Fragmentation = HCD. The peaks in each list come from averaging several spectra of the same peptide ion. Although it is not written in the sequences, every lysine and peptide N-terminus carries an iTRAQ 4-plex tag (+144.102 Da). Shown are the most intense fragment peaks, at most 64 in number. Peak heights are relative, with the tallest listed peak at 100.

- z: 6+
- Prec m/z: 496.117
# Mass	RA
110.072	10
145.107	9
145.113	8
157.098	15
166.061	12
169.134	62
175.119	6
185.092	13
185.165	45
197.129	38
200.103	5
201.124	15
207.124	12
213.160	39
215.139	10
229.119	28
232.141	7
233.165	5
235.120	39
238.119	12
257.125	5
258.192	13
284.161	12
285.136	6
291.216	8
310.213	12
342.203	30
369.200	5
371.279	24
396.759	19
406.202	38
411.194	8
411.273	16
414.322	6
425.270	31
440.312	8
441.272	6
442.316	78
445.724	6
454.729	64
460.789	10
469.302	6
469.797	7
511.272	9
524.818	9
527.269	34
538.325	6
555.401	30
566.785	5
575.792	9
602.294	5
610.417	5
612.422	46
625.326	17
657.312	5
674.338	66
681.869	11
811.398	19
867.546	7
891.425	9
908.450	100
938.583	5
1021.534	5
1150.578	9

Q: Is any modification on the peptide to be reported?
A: None to report.

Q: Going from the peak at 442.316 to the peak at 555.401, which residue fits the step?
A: Subtraction gives 113.085, which matches the residue mass of leucine or isoleucine (L/I) (113.084).

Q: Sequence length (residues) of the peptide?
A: Length: 27 residues.

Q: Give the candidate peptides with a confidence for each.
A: IIALGPTGAQFLSPVIVEIPHFASHGR
Match confidence: 99%

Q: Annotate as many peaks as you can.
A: y8 (908.450); b3 (442.316); y6 (674.338); y8 2+ (454.729); internal PV-CO (169.134); b5 (612.422); internal VI-CO (185.165); internal PH (235.120); internal VI (213.160); internal PV (197.129); y7 2+ (406.202); y5 (527.269); b4 (555.401); internal IVE (342.203); internal VE (229.119); b2 (371.279); y7 (811.398); y11 2+ (625.326); internal LS (201.124); internal SP-CO (157.098); b1 (258.192); internal SP (185.092); internal SPV (284.161); internal PVI (310.213); internal PH-CO (207.124); y12 2+ (681.869); Imm-H (110.072); whole tag (145.107); y10 2+ (575.792); y9 2+ (511.272); y10 (1150.578); y8-NH3 (891.425); y2 (232.141); b8 (867.546); y8-H2O 2+ (445.724); y1 (175.119); a3 (414.322); internal VIVE (441.272); internal PVIVE (538.325); internal HF (285.136); internal PTGAQF (602.294); internal AQ (200.103); y9 (1021.534); y3 (369.200); b9 (938.583); internal GAQ (257.125); y10-H2O 2+ (566.785); y6-NH3 (657.312)

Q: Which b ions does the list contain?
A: b1, b2, b3, b4, b5, b8 and b9.